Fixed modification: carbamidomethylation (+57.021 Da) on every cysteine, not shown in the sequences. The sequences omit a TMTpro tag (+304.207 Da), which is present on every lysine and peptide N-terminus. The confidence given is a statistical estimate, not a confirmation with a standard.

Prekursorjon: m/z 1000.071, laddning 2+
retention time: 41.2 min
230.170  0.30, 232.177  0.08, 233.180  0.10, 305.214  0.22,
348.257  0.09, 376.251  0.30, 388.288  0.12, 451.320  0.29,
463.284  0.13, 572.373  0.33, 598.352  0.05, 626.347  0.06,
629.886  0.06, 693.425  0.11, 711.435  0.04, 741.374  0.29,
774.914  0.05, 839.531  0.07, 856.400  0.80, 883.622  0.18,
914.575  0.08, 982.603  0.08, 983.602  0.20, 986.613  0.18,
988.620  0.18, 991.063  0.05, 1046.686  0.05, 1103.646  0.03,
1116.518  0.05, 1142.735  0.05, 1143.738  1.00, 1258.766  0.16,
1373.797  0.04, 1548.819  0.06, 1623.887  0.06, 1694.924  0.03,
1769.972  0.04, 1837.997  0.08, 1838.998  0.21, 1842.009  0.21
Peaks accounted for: 305.214 is intact tag; 348.257 is a1; 376.251 is b1; 451.320 is y1; 463.284 is b2; 572.373 is y4²⁺; 598.352 is a3; 626.347 is b3; 629.886 is y5²⁺; 693.425 is int PYK; 741.374 is b4; 774.914 is b8²⁺; 856.400 is b5; 883.622 is y2; 991.063 is prec-H2O²⁺; 1046.686 is y3; 1116.518 is b7; 1143.738 is y4; 1258.766 is y5; 1373.797 is y6; 1548.819 is b8; 1623.887 is y8
Best match: ASYDDPYKK
ID confidence: 0.99
PTMs: only the fixed ones
Molecular formula: C73[13C]21H146N14[15N]6O26
Calculated monoisotopic mass: 1998.1244 Da
Bonds covered: 8 of 8
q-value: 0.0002
From protein: RNA-binding protein 14 (RBM14, Q96PK6)
Order not shown by the fragments: none

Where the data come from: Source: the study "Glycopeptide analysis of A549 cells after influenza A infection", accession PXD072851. Sample conditions: organism: Homo sapiens; influenza A virus; strain: A549; material: cells; fraction: F14. The digest was prepared with trypsin. Fragmentation by HCD.